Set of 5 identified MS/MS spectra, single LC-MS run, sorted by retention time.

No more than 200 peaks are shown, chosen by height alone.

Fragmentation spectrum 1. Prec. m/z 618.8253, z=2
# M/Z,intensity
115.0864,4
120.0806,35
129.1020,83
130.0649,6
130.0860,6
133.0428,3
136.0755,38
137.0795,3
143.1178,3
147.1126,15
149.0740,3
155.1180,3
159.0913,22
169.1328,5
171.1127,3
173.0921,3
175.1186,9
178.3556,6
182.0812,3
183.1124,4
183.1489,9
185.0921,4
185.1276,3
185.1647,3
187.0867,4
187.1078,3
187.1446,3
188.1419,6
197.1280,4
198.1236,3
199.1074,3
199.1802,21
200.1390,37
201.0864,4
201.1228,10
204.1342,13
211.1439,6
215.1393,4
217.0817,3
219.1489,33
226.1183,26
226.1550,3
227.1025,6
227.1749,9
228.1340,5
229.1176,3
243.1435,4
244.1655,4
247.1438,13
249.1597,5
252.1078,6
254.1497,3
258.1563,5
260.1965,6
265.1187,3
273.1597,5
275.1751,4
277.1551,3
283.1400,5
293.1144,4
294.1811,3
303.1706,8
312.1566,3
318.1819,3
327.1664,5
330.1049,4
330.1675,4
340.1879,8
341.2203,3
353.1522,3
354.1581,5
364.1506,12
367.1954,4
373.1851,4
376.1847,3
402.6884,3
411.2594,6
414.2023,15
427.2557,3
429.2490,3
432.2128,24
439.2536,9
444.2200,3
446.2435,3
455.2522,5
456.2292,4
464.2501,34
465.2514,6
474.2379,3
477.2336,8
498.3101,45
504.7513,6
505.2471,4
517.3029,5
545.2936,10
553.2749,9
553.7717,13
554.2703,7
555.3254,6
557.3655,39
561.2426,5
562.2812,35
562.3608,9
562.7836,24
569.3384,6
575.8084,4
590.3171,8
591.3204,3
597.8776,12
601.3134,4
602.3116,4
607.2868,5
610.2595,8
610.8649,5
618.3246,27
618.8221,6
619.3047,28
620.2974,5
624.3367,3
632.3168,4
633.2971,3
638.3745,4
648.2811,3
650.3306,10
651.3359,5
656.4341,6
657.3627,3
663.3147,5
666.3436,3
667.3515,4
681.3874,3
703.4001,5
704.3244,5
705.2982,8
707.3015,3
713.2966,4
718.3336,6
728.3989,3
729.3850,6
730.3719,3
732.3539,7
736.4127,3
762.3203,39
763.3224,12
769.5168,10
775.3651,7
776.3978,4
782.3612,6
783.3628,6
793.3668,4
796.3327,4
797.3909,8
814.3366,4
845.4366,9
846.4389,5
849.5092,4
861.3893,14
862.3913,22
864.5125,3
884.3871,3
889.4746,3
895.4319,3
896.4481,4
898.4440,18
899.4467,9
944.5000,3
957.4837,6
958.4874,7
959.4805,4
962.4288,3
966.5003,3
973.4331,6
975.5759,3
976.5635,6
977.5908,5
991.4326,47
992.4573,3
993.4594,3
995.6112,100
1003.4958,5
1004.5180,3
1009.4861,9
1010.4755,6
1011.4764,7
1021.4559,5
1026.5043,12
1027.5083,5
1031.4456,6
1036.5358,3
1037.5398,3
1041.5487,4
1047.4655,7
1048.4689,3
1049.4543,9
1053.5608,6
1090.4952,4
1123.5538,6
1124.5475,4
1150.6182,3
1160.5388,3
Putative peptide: LPQTFWPYGK (firm)
Theoretical neutral mass: 1235.6339 Da
Precursor error: +1.7 ppm
Share of listed intensity explained: 27%
Residues whose order the peaks leave open: none
Annotation: imm F (120.0806), y1-H2O (129.1020), y1-NH3 (130.0860), imm Y (136.0755), imm Y isotope (137.0795), y1 (147.1126), imm W (159.0913), a2 (183.1489), y2-NH3 (187.1078), y2 (204.1342), b2 (211.1439), int(PQT) (327.1664), y3 (367.1954), y4 (464.2501), y4 isotope (465.2514), int(PQTF) (474.2379), y8-H2O++ (504.7513), y9-H2O++ (553.2749), y9-NH3++ (553.7717), y9-NH3++ isotope (554.2703), y9++ (562.2812), y9++ isotope (562.7836), prec++ (618.8221), y5-NH3 (633.2971), y5 (650.3306), y5 isotope (651.3359), y6 (797.3909), y7 (898.4440), y7 isotope (899.4467), y8 (1026.5043), y8 isotope (1027.5083), y9 (1123.5538), y9 isotope (1124.5475)

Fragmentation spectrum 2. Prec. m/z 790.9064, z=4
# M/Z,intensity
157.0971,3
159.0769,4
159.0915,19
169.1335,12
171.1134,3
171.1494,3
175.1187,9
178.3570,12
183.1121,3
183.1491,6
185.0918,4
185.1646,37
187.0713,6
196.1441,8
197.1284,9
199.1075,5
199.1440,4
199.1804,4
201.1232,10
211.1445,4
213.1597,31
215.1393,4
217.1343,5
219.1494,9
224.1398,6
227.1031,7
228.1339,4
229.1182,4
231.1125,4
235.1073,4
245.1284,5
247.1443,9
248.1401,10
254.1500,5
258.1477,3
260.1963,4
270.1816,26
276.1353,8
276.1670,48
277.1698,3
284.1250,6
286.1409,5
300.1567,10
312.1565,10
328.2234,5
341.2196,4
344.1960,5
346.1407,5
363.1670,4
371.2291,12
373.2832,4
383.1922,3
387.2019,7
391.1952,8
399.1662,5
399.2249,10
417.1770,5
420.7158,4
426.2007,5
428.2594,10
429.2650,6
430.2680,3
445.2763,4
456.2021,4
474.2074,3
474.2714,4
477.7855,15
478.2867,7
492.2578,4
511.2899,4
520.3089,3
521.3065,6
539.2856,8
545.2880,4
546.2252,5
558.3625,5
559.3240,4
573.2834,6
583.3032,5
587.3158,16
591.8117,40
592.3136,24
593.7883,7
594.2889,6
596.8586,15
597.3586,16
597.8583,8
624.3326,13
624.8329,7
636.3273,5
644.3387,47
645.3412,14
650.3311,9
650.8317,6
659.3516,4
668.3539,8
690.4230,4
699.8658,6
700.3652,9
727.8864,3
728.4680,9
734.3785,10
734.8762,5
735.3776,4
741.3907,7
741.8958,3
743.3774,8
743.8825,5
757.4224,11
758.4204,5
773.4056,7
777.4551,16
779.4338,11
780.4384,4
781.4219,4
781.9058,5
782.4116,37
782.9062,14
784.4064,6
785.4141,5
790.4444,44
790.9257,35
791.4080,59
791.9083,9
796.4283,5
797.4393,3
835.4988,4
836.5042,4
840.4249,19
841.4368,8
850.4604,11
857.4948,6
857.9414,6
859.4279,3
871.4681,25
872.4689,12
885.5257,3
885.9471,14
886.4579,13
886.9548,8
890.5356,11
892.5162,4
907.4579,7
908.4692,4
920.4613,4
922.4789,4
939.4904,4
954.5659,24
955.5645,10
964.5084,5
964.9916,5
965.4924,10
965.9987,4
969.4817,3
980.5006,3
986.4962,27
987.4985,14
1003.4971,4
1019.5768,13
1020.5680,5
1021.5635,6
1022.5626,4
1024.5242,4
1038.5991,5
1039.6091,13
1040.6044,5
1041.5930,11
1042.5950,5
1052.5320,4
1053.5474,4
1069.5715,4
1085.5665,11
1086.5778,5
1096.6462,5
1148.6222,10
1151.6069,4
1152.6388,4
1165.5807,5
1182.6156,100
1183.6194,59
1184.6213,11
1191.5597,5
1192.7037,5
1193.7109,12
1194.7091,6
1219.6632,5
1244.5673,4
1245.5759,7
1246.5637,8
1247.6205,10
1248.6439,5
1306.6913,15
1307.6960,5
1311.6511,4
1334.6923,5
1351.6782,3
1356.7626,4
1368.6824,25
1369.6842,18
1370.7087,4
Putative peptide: PFVINHPDEHLVSVEGWYSPEGIIQGIK (good)
Theoretical neutral mass: 3159.6029 Da
Precursor error: -2.0 ppm
Share of listed intensity explained: 14%
Residues whose order the peaks leave open: P1-F2, I4-D8, E9-H10, V14-G16, W17-Y18, P20-E21, Q25-G26, I27-K28
Annotation: imm W (159.0915), a2 (217.1343), b2 (245.1284), y2 (260.1963), b3 (344.1960), y4-NH3 (428.2594), y4-NH3 isotope (429.2650), y4-NH3 2nd isotope (430.2680), y4 (445.2763), y9++ (477.7855), y9++ isotope (478.2867), y10++ (521.3065), y5 (558.3625), b10++ (593.7883), b10++ isotope (594.2889), b11++ (650.3311), b11++ isotope (650.8317), b12++ (699.8658), b12++ isotope (700.3652), y7 (728.4680), b13-H2O++ (734.3785), b13-H2O++ isotope (734.8762), b13-H2O++ 2nd isotope (735.3776), b13++ (743.3774), b13++ isotope (743.8825), b14-NH3++ (784.4064), b16++ (885.9471), b8 (920.4613), y17-H2O++ (922.4789), y9 (954.5659), y9 isotope (955.5645), y10 (1041.5930), y10 isotope (1042.5950), b22++ (1245.5759)

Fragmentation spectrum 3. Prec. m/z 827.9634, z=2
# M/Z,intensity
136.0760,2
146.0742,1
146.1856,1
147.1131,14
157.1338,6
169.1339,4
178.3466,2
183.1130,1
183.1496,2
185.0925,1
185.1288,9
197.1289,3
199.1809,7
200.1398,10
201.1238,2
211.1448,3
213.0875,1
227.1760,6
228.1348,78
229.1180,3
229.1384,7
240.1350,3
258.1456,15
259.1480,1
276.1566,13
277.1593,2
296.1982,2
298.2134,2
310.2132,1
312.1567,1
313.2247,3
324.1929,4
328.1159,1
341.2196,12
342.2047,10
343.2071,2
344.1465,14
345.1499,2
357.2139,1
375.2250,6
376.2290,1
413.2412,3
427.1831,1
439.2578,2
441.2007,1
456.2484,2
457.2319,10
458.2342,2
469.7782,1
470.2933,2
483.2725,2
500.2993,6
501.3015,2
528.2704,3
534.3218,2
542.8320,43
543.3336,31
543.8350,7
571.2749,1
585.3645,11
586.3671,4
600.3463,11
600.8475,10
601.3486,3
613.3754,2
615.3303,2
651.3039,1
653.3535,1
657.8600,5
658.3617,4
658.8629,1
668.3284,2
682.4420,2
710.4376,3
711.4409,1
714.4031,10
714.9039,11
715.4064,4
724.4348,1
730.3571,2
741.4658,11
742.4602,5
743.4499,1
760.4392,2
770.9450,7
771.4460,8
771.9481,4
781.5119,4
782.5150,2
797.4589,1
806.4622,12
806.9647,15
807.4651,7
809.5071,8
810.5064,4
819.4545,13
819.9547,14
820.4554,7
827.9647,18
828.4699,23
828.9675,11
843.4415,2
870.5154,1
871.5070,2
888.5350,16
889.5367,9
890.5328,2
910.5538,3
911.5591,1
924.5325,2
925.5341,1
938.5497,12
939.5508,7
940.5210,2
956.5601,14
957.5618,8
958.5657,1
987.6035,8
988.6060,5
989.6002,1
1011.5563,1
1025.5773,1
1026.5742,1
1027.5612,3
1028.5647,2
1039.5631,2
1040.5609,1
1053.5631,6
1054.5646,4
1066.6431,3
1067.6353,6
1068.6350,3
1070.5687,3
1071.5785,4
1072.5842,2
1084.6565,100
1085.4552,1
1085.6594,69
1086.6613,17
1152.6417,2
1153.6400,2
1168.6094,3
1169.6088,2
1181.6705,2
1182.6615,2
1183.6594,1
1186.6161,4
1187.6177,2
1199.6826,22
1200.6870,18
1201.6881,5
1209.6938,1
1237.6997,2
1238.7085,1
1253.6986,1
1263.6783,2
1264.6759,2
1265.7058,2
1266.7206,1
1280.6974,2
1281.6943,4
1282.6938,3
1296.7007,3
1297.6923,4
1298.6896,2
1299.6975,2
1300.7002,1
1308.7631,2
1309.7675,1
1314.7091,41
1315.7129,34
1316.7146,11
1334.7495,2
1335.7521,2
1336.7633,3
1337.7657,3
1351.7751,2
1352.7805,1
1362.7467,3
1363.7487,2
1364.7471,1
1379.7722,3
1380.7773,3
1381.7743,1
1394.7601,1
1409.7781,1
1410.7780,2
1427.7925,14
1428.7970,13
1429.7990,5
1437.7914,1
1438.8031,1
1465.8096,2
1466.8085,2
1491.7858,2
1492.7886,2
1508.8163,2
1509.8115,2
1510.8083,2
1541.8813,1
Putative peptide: [Carbamyl]-ALLDDPVFRPLVEK (good)
Theoretical neutral mass: 1653.9090 Da
Precursor error: +2.0 ppm
Share of listed intensity explained: 80%
Residues whose order the peaks leave open: P10-L11
Annotation: y1 (147.1131), int(PV-CO) (169.1339), int(PL-CO) (183.1496), int(DP-CO) (185.0925), int(PV) (197.1289), int(LL-CO) (199.1809), a2 (200.1398), int(LD-CO) (201.1238), int(PL) (211.1448), int(DP) (213.0875), int(LL) (227.1760), b2 (228.1348), int(LD) (229.1180), b2 isotope (229.1384), y2-H2O (258.1456), y2-H2O isotope (259.1480), y2 (276.1566), y2 isotope (277.1593), int(PLV) (310.2132), int(DPV) (312.1567), a3 (313.2247), int(DDP) (328.1159), b3 (341.2196), int(LLD) (342.2047), int(LLD) isotope (343.2071), int(LDD) (344.1465), int(LDD) isotope (345.1499), y3-H2O (357.2139), y3 (375.2250), y3 isotope (376.2290), int(DDPV) (427.1831), int(PLVE) (439.2578), int(LDDP) (441.2007), b4 (456.2484), int(LLDD) (457.2319), int(LLDD) isotope (458.2342), int(PVFR) (500.2993), int(PVFR) isotope (501.3015), y9-NH3++ (534.3218), y9++ (542.8320), y9++ isotope (543.3336), y9++ 2nd isotope (543.8350), b5 (571.2749), y5 (585.3645), y5 isotope (586.3671), y10++ (600.3463), y10++ isotope (600.8475), y10++ 2nd isotope (601.3486), y11++ (657.8600), y11++ isotope (658.3617), y11++ 2nd isotope (658.8629), b6 (668.3284), int(PVFRPL) (710.4376), int(PVFRPL) isotope (711.4409), y12++ (714.4031), y12++ isotope (714.9039), y12++ 2nd isotope (715.4064), y6-NH3 (724.4348), y6 (741.4658), y13++ (770.9450), y13++ isotope (771.4460), y13++ 2nd isotope (771.9481), prec-NH3++ (819.4545), prec-NH3++ isotope (819.9547), prec-NH3++ 2nd isotope (820.4554), prec++ (827.9647), prec++ isotope (828.4699), prec++ 2nd isotope (828.9675), y7-H2O (870.5154), y7-NH3 (871.5070), y7 (888.5350), y7 isotope (889.5367), y7 2nd isotope (890.5328), y8 (987.6035), y8 isotope (988.6060), y9-H2O (1066.6431), y9-NH3 (1067.6353), y9-NH3 isotope (1068.6350), b9 (1070.5687), b9 isotope (1071.5785), b9 2nd isotope (1072.5842), y9 (1084.6565), y9 isotope (1085.6594), y9 2nd isotope (1086.6613), y10-H2O (1181.6705), y10-NH3 (1182.6615), y10-NH3 isotope (1183.6594), y10 (1199.6826), y10 isotope (1200.6870), y10 2nd isotope (1201.6881), b11-NH3 (1263.6783), b11-NH3 isotope (1264.6759), b11 (1280.6974), y11-H2O (1296.7007), y11-NH3 (1297.6923), y11-NH3 isotope (1298.6896), y11-NH3 2nd isotope (1299.6975), y11-NH3 3rd isotope (1300.7002), y11 (1314.7091), y11 isotope (1315.7129), y11 2nd isotope (1316.7146), a12 (1351.7751), a12 isotope (1352.7805), b12-NH3 (1362.7467), b12-NH3 isotope (1363.7487), b12-NH3 2nd isotope (1364.7471), b12 (1379.7722), b12 isotope (1380.7773), b12 2nd isotope (1381.7743), y12-H2O (1409.7781), y12-NH3 (1410.7780), y12 (1427.7925), y12 isotope (1428.7970), y12 2nd isotope (1429.7990), b13-NH3 (1491.7858), b13-NH3 isotope (1492.7886), b13 (1508.8163), b13 isotope (1509.8115), b13 2nd isotope (1510.8083)

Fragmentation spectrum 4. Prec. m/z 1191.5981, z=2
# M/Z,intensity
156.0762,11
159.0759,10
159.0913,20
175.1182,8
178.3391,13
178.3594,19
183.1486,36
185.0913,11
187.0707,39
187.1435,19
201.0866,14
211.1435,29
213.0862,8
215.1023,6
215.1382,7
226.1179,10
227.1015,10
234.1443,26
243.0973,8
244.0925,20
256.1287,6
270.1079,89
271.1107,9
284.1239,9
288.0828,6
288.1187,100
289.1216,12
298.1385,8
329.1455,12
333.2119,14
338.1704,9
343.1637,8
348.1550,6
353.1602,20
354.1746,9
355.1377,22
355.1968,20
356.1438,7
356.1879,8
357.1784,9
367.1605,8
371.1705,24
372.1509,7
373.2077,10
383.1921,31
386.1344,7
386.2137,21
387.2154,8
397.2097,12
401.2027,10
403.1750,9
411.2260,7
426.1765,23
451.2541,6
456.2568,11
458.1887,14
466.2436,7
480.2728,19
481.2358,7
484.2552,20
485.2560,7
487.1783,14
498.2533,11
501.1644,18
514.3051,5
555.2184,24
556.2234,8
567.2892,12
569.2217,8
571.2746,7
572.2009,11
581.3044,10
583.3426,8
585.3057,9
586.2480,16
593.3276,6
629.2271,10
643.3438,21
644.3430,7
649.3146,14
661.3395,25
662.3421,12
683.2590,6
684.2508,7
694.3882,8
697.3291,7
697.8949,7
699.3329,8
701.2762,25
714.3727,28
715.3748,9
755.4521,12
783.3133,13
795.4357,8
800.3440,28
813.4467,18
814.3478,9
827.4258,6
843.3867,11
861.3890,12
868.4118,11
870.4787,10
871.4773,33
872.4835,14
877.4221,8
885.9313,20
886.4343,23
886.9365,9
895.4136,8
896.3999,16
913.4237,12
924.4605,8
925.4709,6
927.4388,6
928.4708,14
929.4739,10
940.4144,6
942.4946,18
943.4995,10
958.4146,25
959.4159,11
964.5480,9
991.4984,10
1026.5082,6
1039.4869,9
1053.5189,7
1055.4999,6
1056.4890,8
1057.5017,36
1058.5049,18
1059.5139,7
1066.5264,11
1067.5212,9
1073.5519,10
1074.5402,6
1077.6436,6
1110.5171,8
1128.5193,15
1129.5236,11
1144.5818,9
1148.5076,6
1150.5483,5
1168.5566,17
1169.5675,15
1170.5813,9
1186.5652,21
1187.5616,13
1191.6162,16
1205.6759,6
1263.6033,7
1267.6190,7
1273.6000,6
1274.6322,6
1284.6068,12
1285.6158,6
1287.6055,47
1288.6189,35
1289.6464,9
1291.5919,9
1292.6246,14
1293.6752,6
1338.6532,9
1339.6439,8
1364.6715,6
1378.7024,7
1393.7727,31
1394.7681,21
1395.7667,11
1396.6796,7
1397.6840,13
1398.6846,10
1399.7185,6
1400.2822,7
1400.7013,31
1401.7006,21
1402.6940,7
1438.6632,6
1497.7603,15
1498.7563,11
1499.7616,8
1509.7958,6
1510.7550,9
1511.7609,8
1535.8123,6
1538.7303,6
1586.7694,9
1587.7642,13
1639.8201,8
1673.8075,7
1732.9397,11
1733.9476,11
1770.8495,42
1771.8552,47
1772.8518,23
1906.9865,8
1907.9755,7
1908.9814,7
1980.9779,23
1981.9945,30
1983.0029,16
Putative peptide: GETIPLPSWLTEEDVAYFVSK as its M+1 isotope (firm)
Theoretical neutral mass: 2380.1838 Da
Share of listed intensity explained: 39%
Residues whose order the peaks leave open: G1-E2, S20-K21
Annotation: a2 (159.0759), imm W (159.0913), b2 (187.0707), y2 (234.1443), b3-H2O (270.1079), b3-H2O isotope (271.1107), b3 (288.1187), b3 isotope (289.1216), y3 (333.2119), int(PSW-H2O) (353.1602), int(PSW) (371.1705), a4 (373.2077), b4-H2O (383.1921), b4 (401.2027), y4 (480.2728), int(LPSW) (484.2552), int(LPSW) isotope (485.2560), b5 (498.2533), int(PLPSW) (581.3044), b6-H2O (593.3276), y5 (643.3438), y5 isotope (644.3430), int(PLPSWL) (694.3882), y6 (714.3727), y6 isotope (715.3748), y7 (813.4467), y15-NH3++ (877.4221), y15++ (885.9313), y15++ isotope (886.4343), y15++ 2nd isotope (886.9365), y8 (928.4708), y8 isotope (929.4739), y10-H2O (1168.5566), y10-H2O isotope (1169.5675), y10 (1186.5652), y10 isotope (1187.5616), y11 (1287.6055), y11 isotope (1288.6189), y12 (1400.7013), y12 isotope (1401.7006), y12 2nd isotope (1402.6940), y13 (1586.7694), y13 isotope (1587.7642), y14 (1673.8075), y15 (1770.8495), y15 isotope (1771.8552), y15 2nd isotope (1772.8518), y17 (1980.9779), y17 isotope (1981.9945), y17 2nd isotope (1983.0029)

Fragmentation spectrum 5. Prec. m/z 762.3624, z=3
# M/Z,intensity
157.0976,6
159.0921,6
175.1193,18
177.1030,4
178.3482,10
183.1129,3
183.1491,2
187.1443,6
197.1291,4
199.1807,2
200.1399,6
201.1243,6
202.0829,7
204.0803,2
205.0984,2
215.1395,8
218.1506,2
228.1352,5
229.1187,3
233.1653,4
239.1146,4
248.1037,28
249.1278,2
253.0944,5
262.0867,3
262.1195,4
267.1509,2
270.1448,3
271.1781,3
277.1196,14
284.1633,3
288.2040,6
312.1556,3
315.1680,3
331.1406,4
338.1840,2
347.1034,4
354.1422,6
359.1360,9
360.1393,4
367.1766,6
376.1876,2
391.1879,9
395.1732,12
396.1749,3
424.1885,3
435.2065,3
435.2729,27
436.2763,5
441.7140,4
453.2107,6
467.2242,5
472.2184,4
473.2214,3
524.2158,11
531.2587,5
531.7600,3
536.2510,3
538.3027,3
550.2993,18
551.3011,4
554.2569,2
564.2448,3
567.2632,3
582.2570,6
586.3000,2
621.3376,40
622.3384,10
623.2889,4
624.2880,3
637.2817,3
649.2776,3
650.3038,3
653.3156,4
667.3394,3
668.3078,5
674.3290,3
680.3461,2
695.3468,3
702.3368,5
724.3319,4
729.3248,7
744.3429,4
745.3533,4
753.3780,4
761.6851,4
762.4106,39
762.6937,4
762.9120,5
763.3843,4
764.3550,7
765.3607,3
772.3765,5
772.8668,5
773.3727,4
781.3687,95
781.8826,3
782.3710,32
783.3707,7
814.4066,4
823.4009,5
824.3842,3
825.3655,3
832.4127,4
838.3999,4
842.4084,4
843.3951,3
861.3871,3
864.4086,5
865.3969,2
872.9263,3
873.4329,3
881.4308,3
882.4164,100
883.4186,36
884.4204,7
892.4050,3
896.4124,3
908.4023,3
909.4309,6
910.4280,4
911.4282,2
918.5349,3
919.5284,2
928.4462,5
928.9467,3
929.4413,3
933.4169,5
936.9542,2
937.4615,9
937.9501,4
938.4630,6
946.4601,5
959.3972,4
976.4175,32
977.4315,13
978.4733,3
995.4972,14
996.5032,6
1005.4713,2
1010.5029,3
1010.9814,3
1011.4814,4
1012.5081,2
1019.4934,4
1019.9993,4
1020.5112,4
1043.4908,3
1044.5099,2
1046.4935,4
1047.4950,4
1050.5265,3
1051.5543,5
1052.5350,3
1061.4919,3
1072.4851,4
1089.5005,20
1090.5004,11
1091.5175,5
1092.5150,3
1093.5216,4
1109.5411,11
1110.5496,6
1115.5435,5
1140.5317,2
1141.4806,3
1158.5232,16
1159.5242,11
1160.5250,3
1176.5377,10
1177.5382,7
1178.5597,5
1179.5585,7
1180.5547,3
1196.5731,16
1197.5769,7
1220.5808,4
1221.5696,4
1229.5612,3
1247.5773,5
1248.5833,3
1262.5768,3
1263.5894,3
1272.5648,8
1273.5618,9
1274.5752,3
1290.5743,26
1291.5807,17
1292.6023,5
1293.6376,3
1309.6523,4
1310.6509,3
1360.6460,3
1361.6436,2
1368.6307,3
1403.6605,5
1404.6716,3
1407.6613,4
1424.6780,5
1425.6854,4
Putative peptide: [Carbamyl]-GFFEVTHDISNLTC[Carbamidomethyl]ADFLR (good)
Theoretical neutral mass: 2284.0583 Da
Precursor error: +3.1 ppm
Share of listed intensity explained: 68%
Residues whose order the peaks leave open: G1-F2
Annotation: y1 (175.1193), int(VT-H2O) (183.1129), int(LT-CO) (187.1443), int(LT-H2O) (197.1291), int(NL-CO) (200.1399), int(VT) (201.1243), int(SN) (202.0829), int(LT) (215.1395), int(NL) (228.1352), int(EV) (229.1187), int(TH) (239.1146), b2 (248.1037), int(HD) (253.0944), int(TC[Carbamidomethyl]) (262.0867), y2-NH3 (271.1781), int(FE) (277.1196), y2 (288.2040), int(ISN) (315.1680), int(VTH) (338.1840), int(C[Carbamidomethyl]AD) (347.1034), int(THD) (354.1422), a3 (367.1766), int(FEV) (376.1876), y6++ (391.1879), b3 (395.1732), b3 isotope (396.1749), int(FFE) (424.1885), y3 (435.2729), y3 isotope (436.2763), y7++ (441.7140), int(VTHD) (453.2107), int(EVTH) (467.2242), b4 (524.2158), b9-H2O++ (536.2510), y4 (550.2993), y4 isotope (551.3011), y5 (621.3376), y5 isotope (622.3384), b5 (623.2889), b5 isotope (624.2880), b11-NH3++ (637.2817), b12++ (702.3368), b6 (724.3319), b13-NH3++ (744.3429), y13-H2O++ (772.3765), y13-NH3++ (772.8668), y13-NH3++ isotope (773.3727), y6 (781.3687), y6 isotope (782.3710), y6 2nd isotope (783.3707), b7 (861.3871), y7-H2O (864.4086), y7-NH3 (865.3969), y15-NH3++ (872.9263), y15-NH3++ isotope (873.4329), y15++ (881.4308), y7 (882.4164), y7 isotope (883.4186), y7 2nd isotope (884.4204), y16-H2O++ (936.9542), b8 (976.4175), y8-NH3 (978.4733), y8 (995.4972), y8 isotope (996.5032), y17-NH3++ (1010.9814), y17-NH3++ isotope (1011.4814), y17++ (1019.4934), y17++ isotope (1019.9993), b9 (1089.5005), b9 isotope (1090.5004), y9 (1109.5411), y9 isotope (1110.5496), b10-H2O (1158.5232), b10-H2O isotope (1159.5242), b10-H2O 2nd isotope (1160.5250), b10 (1176.5377), b10 isotope (1177.5382), y10-H2O (1178.5597), y10-NH3 (1179.5585), y10-NH3 isotope (1180.5547), y10 (1196.5731), y10 isotope (1197.5769), a11 (1262.5768), a11 isotope (1263.5894), b11-H2O (1272.5648), b11-NH3 (1273.5618), b11-NH3 isotope (1274.5752), b11 (1290.5743), b11 isotope (1291.5807), y11 (1309.6523), y11 isotope (1310.6509), b12 (1403.6605), b12 isotope (1404.6716), y12-NH3 (1407.6613), y12 (1424.6780), y12 isotope (1425.6854)

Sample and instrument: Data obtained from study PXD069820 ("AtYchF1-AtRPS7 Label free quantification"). Sampled organism(s): Arabidopsis thaliana. Experimental condition: material: whole seedlings; time: 11 days old. The protease used was trypsin. Instrument: Orbitrap Fusion Lumos, HCD.